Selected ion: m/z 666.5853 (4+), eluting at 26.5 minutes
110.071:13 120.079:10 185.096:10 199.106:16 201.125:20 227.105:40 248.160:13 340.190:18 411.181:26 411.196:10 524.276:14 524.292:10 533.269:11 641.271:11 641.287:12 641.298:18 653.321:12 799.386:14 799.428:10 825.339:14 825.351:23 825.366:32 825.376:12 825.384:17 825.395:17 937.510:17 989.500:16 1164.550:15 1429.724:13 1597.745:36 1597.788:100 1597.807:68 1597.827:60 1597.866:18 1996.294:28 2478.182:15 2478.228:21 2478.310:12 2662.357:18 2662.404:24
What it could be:
- PSPEIEGDLQPATHGSRFYFWTK, 90%
Modifications: none; Chemical formula: C123H175N31O36; Theoretical neutral mass: 2662.2816 Da; Intensity explained: 34%; Backbone bonds with an ion: 8 of 22; Observed mass: 2662.312 Da; Order not shown by the fragments: P1-S2, P3-E4, G7-D8, L9-Q10, P11-A12, T13-W21, T22-K23
Identified fragments: 110.071 [Imm-H]; 120.079 [Imm-F]; 185.096 [b2]; 248.160 [y2]; 340.190 [internal-PEI]; 411.181 [b4]; 524.276 [b5]; 533.269 [y13³⁺]; 641.287 [internal-PEIEGD]; 653.321 [b6]; 799.386 [y13²⁺]; 825.366 [b8]; 1429.724 [y11]; 1597.788 [y13]

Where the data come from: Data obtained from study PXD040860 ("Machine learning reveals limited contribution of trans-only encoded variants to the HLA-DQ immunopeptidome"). Taxonomy: Homo sapiens. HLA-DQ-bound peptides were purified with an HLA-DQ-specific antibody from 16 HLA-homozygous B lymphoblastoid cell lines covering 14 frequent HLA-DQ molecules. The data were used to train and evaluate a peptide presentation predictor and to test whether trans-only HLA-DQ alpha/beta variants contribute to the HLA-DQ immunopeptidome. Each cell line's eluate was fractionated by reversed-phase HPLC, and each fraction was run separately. Sample conditions: run type: fraction series; strain: IHW09063; material: HLA-homozygous B lymphoblastoid cells; medium: RPMI with 15% fetal bovine serum and sodium pyruvate; extract: HLA-DQ-bound peptides (SPVL3 antibody affinity eluate); fraction: RP-HPLC fraction 23. Digestion: none; peptides measured without protease treatment. The spectra were recorded on TripleTOF 5600.